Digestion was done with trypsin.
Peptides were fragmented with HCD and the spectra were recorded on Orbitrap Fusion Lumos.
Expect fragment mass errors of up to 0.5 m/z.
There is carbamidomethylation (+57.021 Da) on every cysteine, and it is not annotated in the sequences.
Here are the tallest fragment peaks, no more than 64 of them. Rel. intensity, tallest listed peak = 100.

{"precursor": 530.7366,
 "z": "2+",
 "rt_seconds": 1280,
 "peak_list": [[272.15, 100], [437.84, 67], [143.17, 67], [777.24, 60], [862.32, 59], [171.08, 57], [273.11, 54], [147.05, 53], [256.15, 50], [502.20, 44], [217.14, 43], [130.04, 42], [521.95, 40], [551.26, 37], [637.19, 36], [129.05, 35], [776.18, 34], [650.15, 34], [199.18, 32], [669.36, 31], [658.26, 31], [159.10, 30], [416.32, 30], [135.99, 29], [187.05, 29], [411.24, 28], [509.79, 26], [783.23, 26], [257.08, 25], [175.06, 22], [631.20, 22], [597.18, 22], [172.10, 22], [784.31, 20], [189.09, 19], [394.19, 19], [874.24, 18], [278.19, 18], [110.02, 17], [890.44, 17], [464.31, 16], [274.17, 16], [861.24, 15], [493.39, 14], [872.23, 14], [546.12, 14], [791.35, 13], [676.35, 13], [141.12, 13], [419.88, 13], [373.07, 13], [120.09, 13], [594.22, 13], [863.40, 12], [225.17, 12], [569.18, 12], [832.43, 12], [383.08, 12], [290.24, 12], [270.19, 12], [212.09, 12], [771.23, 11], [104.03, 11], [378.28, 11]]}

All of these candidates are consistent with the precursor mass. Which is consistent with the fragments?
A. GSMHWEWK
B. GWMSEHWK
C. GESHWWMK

(C)
How many b and y ions match? 2 for A, 2 for B and 13 for C.

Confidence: confident
Peak identities: Imm-M = 104.03, Imm-H = 110.02, y1-H2O = 129.05, y1 = 147.05, b2 = 187.05, b3-H2O = 256.15, y2 = 278.19, y5(2+) = 394.19, b4 = 411.24, y6(2+) = 437.84, y3 = 464.31, y7(2+) = 502.20, parent-H2O(2+) = 521.95, b5 = 597.18, y4 = 650.15, b6 = 783.23, y6 = 874.24